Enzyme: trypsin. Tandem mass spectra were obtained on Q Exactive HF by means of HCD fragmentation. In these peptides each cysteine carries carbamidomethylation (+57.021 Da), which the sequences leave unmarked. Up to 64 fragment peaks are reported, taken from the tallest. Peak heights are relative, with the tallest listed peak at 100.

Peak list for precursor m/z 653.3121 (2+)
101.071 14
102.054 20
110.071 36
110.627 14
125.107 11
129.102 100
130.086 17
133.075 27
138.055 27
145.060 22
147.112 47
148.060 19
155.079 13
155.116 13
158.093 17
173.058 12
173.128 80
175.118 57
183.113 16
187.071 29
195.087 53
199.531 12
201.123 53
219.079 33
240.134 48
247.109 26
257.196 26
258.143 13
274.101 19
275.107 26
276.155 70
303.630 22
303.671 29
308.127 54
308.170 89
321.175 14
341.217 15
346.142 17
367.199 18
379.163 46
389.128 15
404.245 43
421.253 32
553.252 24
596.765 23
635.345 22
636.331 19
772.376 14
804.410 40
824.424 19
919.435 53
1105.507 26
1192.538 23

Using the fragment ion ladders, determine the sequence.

The precursor has m/z 653.3121 and charge 2+, which gives a neutral mass of 1304.610 Da.

y ions: C-terminus first, starting mass water plus a proton (19.018):
y1 148.060: +129.042 = E
y2 276.155: +128.095 = K
y3 404.245: +128.090 = K
y 804.410: +400.165 = residues not identified by this step
y 919.435: +115.025 = a gap consistent with D
y 1105.507: +186.072 = possibly W, or A + D, or E + G (order not shown)
y 1192.538: +87.031 = S
MH+ exceeds the last y ion by 113.08, corresponding to L/I

b ladder from the N-terminus, baseline proton = 1.007:
b2 201.123: +200.116 = possibly L/I + S, or T + V (order not shown)
b3 258.143: +57.020 = G

Given the precursor mass, the b ion at 258.143 and the y ion at 919.435 break bonds that are 129.05 apart: E

So far the sequence reads LSGE{115.025}{400.165}KKE, with masses in place of the unread parts. L is written for L/I.

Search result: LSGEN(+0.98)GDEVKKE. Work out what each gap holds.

- N(+0.98): calculated 115.027, observed 115.025
- GDEV: calculated 400.159, observed 400.165
Whole peptide: calculated 1304.610 Da, measured 1304.610.

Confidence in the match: 0.99
Peak identities: 148.060 y1; 276.155 y2; 404.245 y3; 804.410 y7; 919.435 y8; 1105.507 y10; 553.252 y10 2+; 1192.538 y11; 596.765 y11 2+; 201.123 b2; 258.143 b3; 183.113 b2-H2O; 240.134 b3-H2O; 173.128 a2; 274.101 int. SGE; 389.128 int. SGEN(+0.98); 102.054 E immonium